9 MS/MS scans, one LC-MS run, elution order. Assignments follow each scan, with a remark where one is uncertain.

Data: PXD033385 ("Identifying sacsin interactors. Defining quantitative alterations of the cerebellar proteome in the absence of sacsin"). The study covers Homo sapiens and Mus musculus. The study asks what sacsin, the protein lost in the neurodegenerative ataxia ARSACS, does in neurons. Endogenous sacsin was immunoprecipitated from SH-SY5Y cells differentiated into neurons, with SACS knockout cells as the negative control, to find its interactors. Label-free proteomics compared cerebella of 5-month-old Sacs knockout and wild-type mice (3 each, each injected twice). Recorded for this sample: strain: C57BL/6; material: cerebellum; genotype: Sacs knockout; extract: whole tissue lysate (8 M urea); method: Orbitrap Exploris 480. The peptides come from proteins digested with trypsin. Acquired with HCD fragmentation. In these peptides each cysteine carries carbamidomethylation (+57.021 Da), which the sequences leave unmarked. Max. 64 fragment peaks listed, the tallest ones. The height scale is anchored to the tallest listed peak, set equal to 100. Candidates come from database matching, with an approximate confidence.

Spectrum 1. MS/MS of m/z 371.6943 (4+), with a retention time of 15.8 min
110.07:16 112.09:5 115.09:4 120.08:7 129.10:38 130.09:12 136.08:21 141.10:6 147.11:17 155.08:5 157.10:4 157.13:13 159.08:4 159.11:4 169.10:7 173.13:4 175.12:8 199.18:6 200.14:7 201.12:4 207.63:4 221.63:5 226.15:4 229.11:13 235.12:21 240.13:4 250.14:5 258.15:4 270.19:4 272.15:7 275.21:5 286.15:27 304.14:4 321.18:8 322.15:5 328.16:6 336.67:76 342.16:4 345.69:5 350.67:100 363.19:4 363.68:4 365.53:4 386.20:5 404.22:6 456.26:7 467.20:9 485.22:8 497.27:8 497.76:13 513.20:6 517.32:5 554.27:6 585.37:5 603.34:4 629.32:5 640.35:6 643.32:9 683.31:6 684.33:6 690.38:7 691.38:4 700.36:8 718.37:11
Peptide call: PHSYPALS[+27.9949]AEQKK, 0.75
Assigned peaks: H immonium = 110.07 | y_1-H2O = 129.10 | y_1-NH3 = 130.09 | Y immonium = 136.08 | y_1 = 147.11 | b_2 = 235.12 | y_6^3 = 240.13 | y_4-NH3^2 = 258.15 | y_2 = 275.21 | b_3-H2O = 304.14 | b_3 = 322.15 | internal EQK = 386.20 | b_4-H2O = 467.20 | b_4 = 485.22 | y_5 = 603.34 | y_6-H2O = 700.36 | y_6 = 718.37

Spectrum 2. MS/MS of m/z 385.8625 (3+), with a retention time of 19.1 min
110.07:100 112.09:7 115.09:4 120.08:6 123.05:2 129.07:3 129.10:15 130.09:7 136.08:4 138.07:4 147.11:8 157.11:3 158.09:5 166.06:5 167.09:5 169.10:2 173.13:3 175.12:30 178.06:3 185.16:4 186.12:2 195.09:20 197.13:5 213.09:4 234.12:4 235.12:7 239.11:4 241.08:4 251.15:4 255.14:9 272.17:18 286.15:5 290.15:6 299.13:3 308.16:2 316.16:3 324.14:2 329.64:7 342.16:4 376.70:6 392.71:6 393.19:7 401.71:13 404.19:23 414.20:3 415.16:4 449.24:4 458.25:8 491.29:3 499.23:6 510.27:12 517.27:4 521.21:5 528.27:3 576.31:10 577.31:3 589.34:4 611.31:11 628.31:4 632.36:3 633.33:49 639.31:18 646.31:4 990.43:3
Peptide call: EE[-18.0106]LRELNDR, 0.45; alternatively E[-18.0106]ELRELNDR, 0.45
The peaks do not settle the modification site.
Assigned peaks (top candidate): R-NH3 immonium = 112.09 | y_1-H2O = 157.11 | y_1-NH3 = 158.09 | y_1 = 175.12 | a_2 = 213.09 | b_2 = 241.08 | y_2 = 290.15 | b_6^2 = 376.70 | y_6-H2O^2 = 392.71 | y_6^2 = 401.71 | y_3 = 404.19 | y_7-H2O^2 = 449.24 | y_7^2 = 458.25 | b_4 = 510.27 | y_4 = 517.27 | a_5 = 611.31 | y_5-H2O = 628.31 | b_5 = 639.31 | y_5 = 646.31

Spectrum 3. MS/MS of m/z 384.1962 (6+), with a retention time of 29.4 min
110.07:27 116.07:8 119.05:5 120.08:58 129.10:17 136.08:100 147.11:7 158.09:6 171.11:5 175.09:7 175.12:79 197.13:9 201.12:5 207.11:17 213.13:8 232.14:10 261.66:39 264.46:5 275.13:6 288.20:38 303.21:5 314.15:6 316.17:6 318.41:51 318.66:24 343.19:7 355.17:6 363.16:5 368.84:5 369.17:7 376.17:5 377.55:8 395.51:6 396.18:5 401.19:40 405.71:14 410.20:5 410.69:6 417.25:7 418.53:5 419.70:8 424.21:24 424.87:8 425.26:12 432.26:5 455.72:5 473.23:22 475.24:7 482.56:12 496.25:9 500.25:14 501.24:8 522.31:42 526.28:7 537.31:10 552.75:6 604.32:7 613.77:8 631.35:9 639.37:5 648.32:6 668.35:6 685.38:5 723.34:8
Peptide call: [+43.0058]-SRHEEHERPPFVAYPHLR, 0.75
Assigned peaks: H immonium = 110.07 | F immonium = 120.08 | Y immonium = 136.08 | y_1-NH3 = 158.09 | internal VA = 171.11 | y_1 = 175.12 | y_3^2 = 213.13 | y_4^2 = 261.66 | y_2 = 288.20 | y_5^2 = 343.19 | b_8^3 = 368.84 | b_8^3 13C = 369.17 | b_9^3 = 401.19 | b_3 = 424.21 | y_3 = 425.26 | b_11^3 = 482.56 | y_4 = 522.31 | b_8^2 = 552.75 | y_5-NH3 = 668.35 | y_5 = 685.38 | b_11^2 = 723.34

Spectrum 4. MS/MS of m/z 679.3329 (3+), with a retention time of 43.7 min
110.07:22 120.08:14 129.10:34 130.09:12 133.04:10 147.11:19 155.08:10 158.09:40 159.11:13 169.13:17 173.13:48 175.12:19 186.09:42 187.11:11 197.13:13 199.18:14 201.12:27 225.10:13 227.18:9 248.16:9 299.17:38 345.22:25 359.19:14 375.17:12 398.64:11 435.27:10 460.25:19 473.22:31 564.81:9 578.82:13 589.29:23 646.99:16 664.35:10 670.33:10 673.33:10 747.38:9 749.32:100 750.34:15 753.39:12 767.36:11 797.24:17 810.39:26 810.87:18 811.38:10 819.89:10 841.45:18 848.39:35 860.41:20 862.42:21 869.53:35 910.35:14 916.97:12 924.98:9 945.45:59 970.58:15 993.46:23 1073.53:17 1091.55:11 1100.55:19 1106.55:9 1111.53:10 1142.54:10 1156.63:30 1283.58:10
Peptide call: NALVSHLDGT[-18.0106]TPVCEDIGR, 0.35; alternatively NALVSHLDGTT[-18.0106]PVCEDIGR, 0.35; alternatively NALVSHLD[-18.0106]GTTPVCEDIGR, 0.10; alternatively NALVS[-18.0106]HLDGTTPVCEDIGR, 0.10
The peaks do not settle the modification site.
Assigned peaks (top candidate): H immonium = 110.07 | C(cam) immonium = 133.04 | a_2 = 158.09 | internal VS-CO = 159.11 | internal PV-CO = 169.13 | y_1 = 175.12 | b_2 = 186.09 | internal VS = 187.11 | internal PV = 197.13 | internal SH = 225.10 | b_3 = 299.17 | y_3 = 345.22 | y_6^2 = 375.17 | y_4 = 460.25 | y_8^2 = 473.22 | y_5 = 589.29 | precursor-H2O^3 = 673.33 | y_6 = 749.32 | y_14-H2O^2 = 767.36 | y_15-H2O^2 = 810.87 | y_15^2 = 819.89 | y_7 = 848.39 | y_16-H2O^2 = 860.41 | y_17-H2O^2 = 916.97 | y_8 = 945.45 | b_11-H2O = 1073.53 | b_11 = 1091.55 | y_10-H2O = 1111.53 | y_12-H2O = 1283.58

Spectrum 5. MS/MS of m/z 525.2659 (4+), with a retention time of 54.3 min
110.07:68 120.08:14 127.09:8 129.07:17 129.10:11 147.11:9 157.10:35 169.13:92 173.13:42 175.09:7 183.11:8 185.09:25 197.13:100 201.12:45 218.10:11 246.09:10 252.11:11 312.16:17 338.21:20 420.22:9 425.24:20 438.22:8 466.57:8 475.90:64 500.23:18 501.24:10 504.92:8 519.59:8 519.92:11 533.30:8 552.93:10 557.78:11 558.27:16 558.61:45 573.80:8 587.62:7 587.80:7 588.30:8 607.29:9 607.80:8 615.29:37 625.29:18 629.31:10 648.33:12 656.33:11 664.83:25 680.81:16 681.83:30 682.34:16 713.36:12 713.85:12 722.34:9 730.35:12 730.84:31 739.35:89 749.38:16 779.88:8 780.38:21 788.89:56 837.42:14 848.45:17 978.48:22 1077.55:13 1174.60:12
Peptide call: [-18.0106]-EILSPVDIIDRNNHHNMV, 0.40
Assigned peaks: H immonium = 110.07 | internal SP-CO = 157.10 | internal LS-CO = 173.13 | internal LS-H2O = 183.11 | internal SP = 185.09 | a_2 = 197.13 | internal LS = 201.12 | internal NM-CO = 218.10 | internal NM = 246.09 | internal NH = 252.11 | internal PVD = 312.16 | b_3 = 338.21 | b_4 = 425.24 | y_4 = 500.23 | y_14^3 = 558.61 | y_15^3 = 587.62 | y_10^2 = 625.29 | y_12-H2O^2 = 730.35 | y_12-NH3^2 = 730.84 | y_12^2 = 739.35 | y_13-H2O^2 = 779.88 | y_13-NH3^2 = 780.38 | y_13^2 = 788.89 | y_14^2 = 837.42

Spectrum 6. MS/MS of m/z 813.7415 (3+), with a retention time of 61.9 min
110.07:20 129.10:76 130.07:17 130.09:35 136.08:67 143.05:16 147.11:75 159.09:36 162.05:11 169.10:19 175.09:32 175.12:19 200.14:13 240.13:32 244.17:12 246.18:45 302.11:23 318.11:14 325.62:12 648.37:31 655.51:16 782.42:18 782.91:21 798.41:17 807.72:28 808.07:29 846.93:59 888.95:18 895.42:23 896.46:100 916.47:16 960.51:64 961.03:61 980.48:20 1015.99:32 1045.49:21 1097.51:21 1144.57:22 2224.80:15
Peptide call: DWW[+31.9898]KVEVNDRQGFVPAAYVK, 0.85
Share of listed intensity explained: 69%
Assigned peaks: y_1-H2O = 129.10 | y_1-NH3 = 130.09 | Y immonium = 136.08 | y_1 = 147.11 | W immonium = 159.09 | internal PA = 169.10 | internal PAA = 240.13 | y_2 = 246.18 | b_2 = 302.11 | y_6 = 648.37 | y_14^2 = 782.42 | y_14^2 13C = 782.91 | precursor-H2O^3 = 807.72 | precursor-NH3^3 = 808.07 | y_15^2 = 846.93 | y_16^2 = 896.46 | y_17^2 = 960.51 | b_16^2 = 980.48 | b_17^2 = 1015.99 | b_18^2 = 1097.51

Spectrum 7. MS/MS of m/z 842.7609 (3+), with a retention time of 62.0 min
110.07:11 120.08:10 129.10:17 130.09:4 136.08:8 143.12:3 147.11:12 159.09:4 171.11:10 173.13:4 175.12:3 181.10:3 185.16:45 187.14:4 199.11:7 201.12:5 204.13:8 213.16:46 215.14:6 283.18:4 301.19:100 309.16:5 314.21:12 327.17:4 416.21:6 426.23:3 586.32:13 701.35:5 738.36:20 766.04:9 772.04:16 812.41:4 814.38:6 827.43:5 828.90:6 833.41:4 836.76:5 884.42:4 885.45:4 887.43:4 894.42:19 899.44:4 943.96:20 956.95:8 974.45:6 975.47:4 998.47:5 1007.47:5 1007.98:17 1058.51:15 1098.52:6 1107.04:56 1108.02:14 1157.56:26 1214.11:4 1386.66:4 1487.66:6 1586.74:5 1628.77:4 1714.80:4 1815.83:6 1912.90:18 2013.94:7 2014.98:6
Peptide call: VLTPTQVMNRPS[+27.9949]SISWDGLDPGK, 0.40; alternatively VLTPTQVMNRPSS[+27.9949]ISWDGLDPGK, 0.40
The peaks do not settle the modification site.
From protein: Phosphatidylethanolamine-binding protein 1 (Pebp1, P70296)
Assigned peaks (top candidate): y_1-H2O = 129.10 | y_1-NH3 = 130.09 | internal GL-CO = 143.12 | y_1 = 147.11 | W immonium = 159.09 | internal GL = 171.11 | internal SI-CO = 173.13 | internal TP-H2O = 181.10 | a_2 = 185.16 | internal LT-CO = 187.14 | internal TP = 199.11 | internal SI = 201.12 | y_2 = 204.13 | b_2 = 213.16 | internal LT = 215.14 | y_3-H2O = 283.18 | y_3 = 301.19 | internal PTQ-H2O = 309.16 | b_3 = 314.21 | internal PTQ = 327.17 | y_4 = 416.21 | internal PTQV = 426.23 | y_6 = 586.32 | y_7 = 701.35 | y_20^3 = 738.36 | y_21^3 = 772.04 | y_15^2 = 828.90 | precursor-H2O^3 = 836.76 | y_8 = 887.43 | y_16^2 = 894.42 | y_17^2 = 943.96 | y_9 = 974.45 | y_18^2 = 1007.98 | y_19^2 = 1058.51 | y_20-NH3^2 = 1098.52 | y_20^2 = 1107.04 | y_21^2 = 1157.56 | y_22^2 = 1214.11 | y_13 = 1386.66 | y_18 = 2014.98

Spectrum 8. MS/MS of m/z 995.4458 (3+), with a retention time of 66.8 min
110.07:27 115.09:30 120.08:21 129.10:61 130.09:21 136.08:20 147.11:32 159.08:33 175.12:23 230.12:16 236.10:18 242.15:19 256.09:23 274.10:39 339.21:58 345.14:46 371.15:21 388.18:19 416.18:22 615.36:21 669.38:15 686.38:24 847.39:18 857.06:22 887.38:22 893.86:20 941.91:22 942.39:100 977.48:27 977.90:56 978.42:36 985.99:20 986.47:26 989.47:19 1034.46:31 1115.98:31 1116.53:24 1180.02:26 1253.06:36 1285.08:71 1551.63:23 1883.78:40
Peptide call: ASDAAPLQYLAPYSGCSM[+15.9949]GEYFRDNGK, 0.85
Share of listed intensity explained: 62% | Cleavage: one end was not made by the enzyme
Assigned peaks: F immonium = 120.08 | y_1-H2O = 129.10 | y_1-NH3 = 130.09 | Y immonium = 136.08 | y_1 = 147.11 | b_2 = 159.08 | internal LQ = 242.15 | b_3-H2O = 256.09 | b_3 = 274.10 | internal PLQ = 339.21 | b_4 = 345.14 | a_5 = 388.18 | b_5 = 416.18 | y_15^2 = 893.86 | y_16^2 = 942.39 | y_17^2 = 977.90 | y_18^2 = 1034.46 | y_19^2 = 1115.98 | y_20^2 = 1180.02 | y_22^2 = 1285.08 | y_16 = 1883.78

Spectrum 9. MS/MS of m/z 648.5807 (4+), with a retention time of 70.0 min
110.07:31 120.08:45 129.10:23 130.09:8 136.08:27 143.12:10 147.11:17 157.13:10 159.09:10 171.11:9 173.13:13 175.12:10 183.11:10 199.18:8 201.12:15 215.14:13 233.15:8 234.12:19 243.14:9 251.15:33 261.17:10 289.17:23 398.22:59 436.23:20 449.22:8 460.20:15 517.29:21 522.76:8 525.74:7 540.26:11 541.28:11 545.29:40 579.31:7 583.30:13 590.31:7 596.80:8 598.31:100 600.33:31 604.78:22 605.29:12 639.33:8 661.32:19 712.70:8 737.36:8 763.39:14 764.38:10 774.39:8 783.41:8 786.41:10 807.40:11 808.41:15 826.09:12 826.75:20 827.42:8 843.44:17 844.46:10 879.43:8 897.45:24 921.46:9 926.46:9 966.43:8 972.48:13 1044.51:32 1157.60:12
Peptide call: ISAPHMHAYALELLFDQLHEGAK, 0.90
Share of listed intensity explained: 35% | Cleavage: one end was not made by the enzyme
Assigned peaks: H immonium = 110.07 | F immonium = 120.08 | y_1-H2O = 129.10 | y_1-NH3 = 130.09 | Y immonium = 136.08 | y_1 = 147.11 | a_2 = 173.13 | b_2-H2O = 183.11 | b_2 = 201.12 | y_8^2 = 449.22 | y_9^2 = 522.76 | b_10^2 = 540.26 | y_5 = 541.28 | y_10^2 = 579.31 | b_11^2 = 596.80 | b_12^2 = 661.32 | b_14^2 = 774.39 | y_14-H2O^2 = 783.41 | y_22^3 = 826.75 | y_8-H2O = 879.43 | y_8 = 897.45 | y_9 = 1044.51 | y_10 = 1157.60